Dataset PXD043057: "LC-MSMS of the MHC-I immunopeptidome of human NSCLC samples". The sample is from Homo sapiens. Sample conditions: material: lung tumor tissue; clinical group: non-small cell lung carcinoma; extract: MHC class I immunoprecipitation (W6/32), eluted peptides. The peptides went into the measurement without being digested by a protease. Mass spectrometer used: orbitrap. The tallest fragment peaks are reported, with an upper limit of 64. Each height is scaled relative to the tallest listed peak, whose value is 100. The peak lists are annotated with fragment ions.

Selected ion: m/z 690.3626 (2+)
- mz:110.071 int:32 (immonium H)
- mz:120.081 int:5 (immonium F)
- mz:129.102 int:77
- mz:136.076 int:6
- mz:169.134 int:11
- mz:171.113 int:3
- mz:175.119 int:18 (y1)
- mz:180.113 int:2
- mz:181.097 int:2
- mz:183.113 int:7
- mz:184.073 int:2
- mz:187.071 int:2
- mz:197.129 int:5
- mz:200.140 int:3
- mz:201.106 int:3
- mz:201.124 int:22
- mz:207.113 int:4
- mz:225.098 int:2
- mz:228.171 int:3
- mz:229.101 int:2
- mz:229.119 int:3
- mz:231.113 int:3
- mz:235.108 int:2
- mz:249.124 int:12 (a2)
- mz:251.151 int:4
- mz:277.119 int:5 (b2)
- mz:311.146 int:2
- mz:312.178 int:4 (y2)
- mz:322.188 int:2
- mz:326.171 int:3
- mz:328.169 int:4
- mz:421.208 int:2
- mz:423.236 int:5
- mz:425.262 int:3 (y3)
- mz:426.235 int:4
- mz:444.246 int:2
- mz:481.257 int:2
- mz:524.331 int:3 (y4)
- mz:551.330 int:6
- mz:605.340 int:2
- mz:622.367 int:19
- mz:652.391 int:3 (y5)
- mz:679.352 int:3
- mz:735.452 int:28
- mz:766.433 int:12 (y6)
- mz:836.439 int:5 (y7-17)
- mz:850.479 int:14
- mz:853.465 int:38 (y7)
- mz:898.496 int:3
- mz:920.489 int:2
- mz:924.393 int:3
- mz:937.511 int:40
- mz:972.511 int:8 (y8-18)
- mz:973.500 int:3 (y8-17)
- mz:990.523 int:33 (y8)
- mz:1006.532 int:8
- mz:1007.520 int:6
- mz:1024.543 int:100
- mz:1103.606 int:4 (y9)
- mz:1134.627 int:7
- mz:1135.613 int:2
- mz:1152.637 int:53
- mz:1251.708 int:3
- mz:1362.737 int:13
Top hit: EFLHSNQVIHR
Chance of being right: 0.99
Other possibilities: none in contention
Intensity explained: 27%
Cleavages seen: 9 of 10
From protein: Serine/threonine-protein kinase PAK 1 (PAK1, Q13153)
Further peaks fit a co-eluting peptide: EVKSSDIAKTFR (2+), giving b2 229.12; y2 322.19; y3 423.24; b4 444.25; y4 551.33; y5 622.37; y6 735.45; y7 850.48; y8 937.51; y9 1024.54; y10 1152.64; y11 1251.71